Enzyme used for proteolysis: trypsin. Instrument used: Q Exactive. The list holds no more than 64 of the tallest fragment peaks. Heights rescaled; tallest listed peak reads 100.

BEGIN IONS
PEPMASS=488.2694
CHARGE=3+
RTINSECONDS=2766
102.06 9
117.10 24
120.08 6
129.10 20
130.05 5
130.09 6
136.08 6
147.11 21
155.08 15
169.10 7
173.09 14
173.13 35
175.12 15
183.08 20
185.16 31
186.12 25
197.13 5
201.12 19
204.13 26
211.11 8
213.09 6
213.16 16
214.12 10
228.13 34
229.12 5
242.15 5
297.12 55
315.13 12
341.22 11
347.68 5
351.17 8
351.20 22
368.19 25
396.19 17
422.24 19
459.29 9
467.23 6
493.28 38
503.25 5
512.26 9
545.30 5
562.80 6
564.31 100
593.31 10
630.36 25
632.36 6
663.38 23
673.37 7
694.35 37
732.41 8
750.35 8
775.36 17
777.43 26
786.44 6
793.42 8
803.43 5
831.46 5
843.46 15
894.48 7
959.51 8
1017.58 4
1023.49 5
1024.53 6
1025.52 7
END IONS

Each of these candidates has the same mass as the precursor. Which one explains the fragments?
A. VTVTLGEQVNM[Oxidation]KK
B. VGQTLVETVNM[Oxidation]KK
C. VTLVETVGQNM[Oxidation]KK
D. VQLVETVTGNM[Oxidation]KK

Option D, VQLVETVTGNM[Oxidation]KK.

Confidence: 99%
Annotation:
ion	m/z
y6	694.35
b2	228.13
y6-CH4SO	630.36
y1	147.11
y1-H2O	129.10
y3	422.24
b3	341.22
y5	593.31
E immonium	102.06
y9++	512.26
y7	793.42
y9-CH4SO	959.51
b2-NH3	211.11
y12-H2O++	673.37
y8	894.48
b10-NH3	1024.53
y1-NH3	130.09
y9-H2O++	503.25
y6++	347.68